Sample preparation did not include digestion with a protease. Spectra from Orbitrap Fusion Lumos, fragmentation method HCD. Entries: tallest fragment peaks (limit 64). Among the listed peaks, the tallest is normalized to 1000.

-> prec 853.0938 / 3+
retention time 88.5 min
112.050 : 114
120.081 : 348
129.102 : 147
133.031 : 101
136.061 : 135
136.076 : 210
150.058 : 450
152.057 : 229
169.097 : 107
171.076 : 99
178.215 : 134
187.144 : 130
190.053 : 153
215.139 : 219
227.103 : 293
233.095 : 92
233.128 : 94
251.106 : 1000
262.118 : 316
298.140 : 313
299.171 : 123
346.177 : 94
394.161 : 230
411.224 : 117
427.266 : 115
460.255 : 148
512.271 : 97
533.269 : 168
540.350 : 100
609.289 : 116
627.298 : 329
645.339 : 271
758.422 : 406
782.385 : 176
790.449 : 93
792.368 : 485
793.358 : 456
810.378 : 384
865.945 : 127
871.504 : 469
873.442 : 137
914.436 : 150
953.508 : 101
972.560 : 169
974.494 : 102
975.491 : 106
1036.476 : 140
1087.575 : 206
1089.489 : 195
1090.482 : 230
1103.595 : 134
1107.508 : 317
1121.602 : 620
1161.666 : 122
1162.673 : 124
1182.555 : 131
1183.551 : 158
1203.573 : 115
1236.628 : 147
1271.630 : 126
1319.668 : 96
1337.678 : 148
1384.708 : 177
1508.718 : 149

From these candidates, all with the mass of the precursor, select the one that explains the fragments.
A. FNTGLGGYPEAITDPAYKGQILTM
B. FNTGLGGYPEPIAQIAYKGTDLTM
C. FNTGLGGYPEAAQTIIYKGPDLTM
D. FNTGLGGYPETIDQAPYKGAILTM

(A)
Matched fragment ions of the b and y series: 12 for A, 6 for B, 7 for C and 6 for D.

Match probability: 0.99
Peaks accounted for: 120.081 [imm(F)], 136.076 [imm(Y)], 150.058 [y(1)], 169.097 [int PA], 187.144 [int IT-28], 215.139 [int IT], 227.103 [int PE], 233.095 [y(2)-18], 251.106 [y(2)], 262.118 [b(2)], 298.140 [int PEA], 299.171 [int GQI], 346.177 [y(3)-18], 411.224 [int PEAI], 427.266 [int KGQI], 460.255 [int PAYK], 512.271 [int PEAIT], 533.269 [b(5)], 627.298 [int PEAITD], 645.339 [int PAYKGQ], 782.385 [a(8)], 790.449 [y(7)], 792.368 [b(8)-18], 793.358 [b(8)-17], 810.378 [b(8)], 865.945 [y(16)-17^2], 953.508 [y(8)], 975.491 [y(18)-18^2], 1036.476 [b(10)], 1090.482 [b(11)-17], 1103.595 [y(10)-18], 1107.508 [b(11)], 1121.602 [y(10)], 1203.573 [b(12)-17], 1236.628 [y(11)], 1319.668 [y(12)-18], 1337.678 [y(12)]